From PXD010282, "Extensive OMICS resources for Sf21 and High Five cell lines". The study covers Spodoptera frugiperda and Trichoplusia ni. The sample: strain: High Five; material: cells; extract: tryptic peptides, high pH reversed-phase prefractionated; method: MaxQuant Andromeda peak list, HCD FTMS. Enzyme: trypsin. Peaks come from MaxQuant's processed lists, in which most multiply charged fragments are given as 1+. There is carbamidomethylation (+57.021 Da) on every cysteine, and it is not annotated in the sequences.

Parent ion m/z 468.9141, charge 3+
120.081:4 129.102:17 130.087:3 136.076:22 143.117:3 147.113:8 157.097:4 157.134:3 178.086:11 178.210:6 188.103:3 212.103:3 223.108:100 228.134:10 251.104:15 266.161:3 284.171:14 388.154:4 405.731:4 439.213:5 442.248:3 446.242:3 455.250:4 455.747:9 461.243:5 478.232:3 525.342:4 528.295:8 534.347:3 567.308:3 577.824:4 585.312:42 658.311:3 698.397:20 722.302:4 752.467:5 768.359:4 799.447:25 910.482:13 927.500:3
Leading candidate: SYAGVQTLGPFHK, probability 0.99
PTMs: none | Error: +0.5 ppm | Explained intensity: 81% | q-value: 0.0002 | Protein match: Structural maintenance of chromosomes protein (LOC113499145, A0A7E5W3U5) | Protein positions: 83-95 | Species: Trichoplusia ni | Residues the ladder does not order: S1-Y2, A3-V5, P10-F11
Explained peaks: 120.081 -> imm F | 129.102 -> y1-H2O | 130.087 -> y1-NH3 | 136.076 -> imm Y | 147.113 -> y1 | 157.097 -> int. GV | 223.108 -> a2 | 228.134 -> int. VQ | 251.104 -> b2 | 266.161 -> y2-H2O | 284.171 -> y2 | 455.250 -> y8-H2O(2+) | 455.747 -> y8-NH3(2+) | 478.232 -> b5 | 528.295 -> y4 | 577.824 -> y11(2+) | 585.312 -> y5 | 698.397 -> y6 | 799.447 -> y7 | 910.482 -> y8-NH3 | 927.500 -> y8